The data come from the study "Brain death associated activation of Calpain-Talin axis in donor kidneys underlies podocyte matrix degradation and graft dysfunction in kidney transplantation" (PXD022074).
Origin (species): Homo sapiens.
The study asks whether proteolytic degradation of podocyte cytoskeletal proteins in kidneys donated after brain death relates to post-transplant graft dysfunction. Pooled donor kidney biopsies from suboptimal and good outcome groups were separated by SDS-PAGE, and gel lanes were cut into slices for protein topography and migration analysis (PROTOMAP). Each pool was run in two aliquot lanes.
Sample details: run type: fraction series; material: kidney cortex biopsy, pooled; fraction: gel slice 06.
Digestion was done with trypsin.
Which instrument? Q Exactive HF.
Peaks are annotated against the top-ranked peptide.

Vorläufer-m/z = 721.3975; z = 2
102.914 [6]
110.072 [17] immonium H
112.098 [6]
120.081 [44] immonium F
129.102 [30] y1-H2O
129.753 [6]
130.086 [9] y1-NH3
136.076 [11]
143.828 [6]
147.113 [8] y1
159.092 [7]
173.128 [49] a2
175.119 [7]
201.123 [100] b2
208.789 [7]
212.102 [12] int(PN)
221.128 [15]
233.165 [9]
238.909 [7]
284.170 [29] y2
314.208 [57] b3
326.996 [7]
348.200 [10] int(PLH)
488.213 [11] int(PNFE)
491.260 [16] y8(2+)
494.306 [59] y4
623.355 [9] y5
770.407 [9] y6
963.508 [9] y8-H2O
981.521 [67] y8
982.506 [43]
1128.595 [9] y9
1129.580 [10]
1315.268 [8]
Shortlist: {"SLIFPNFEPLHK": "99%"}
Modified residues: none
Matched intensity: 78%
Source protein: FERM, ARHGEF and pleckstrin domain-containing protein 1 (FARP1, Q9Y4F1)
Residues: 582-593
Residues the ladder does not order: S1-L2, P5-N6, P9-L10